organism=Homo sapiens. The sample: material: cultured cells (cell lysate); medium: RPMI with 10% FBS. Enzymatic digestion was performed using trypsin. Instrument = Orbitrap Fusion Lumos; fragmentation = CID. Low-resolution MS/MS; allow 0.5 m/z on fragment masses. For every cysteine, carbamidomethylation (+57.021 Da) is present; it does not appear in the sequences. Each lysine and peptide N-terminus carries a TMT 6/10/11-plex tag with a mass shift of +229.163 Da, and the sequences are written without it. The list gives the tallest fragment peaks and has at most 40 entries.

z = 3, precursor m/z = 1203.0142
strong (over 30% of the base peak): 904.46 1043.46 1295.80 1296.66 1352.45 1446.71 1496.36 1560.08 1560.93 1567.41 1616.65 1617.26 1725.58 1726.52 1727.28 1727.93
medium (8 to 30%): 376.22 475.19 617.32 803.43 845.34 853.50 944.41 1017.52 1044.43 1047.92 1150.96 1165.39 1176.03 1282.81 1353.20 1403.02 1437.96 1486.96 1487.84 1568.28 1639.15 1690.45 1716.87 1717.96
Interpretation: TGSPGSEVVTLQQFLEESNKLTSVQIK
Conf.: 0.99
Mods: only the fixed ones
Formula: C151[13C]12H271N36[15N]3O51
Calculated monoisotopic mass: 3606.0125 Da
Mass error: +2.3 ppm
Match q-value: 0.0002
Protein match: Girdin (CCDC88A, Q3V6T2)
Position in protein: 1673-1699
Precursor neutral mass: 3606.021 Da
Order not shown by the fragments: G2-S3, P4-E7, T10-L11, F14-E16, E17-K20, S23-V24
Peak identities: y1 376.22, y3 617.32, y5 803.43, y6 904.46, y7 1017.52, y11++ 853.50, y14++ 1047.92, y16++ 1176.03, y18++ 1282.81, y26++ 1639.15, b3 475.19, b7 845.34, b8 944.41, b9 1043.46, b20++ 1295.80, b21++ 1352.45, b22++ 1403.02, b25++ 1560.08, b26++ 1616.65, b24-H2O++ 1486.96, y21++ or b23++ 1446.71, b9 isotope 1044.43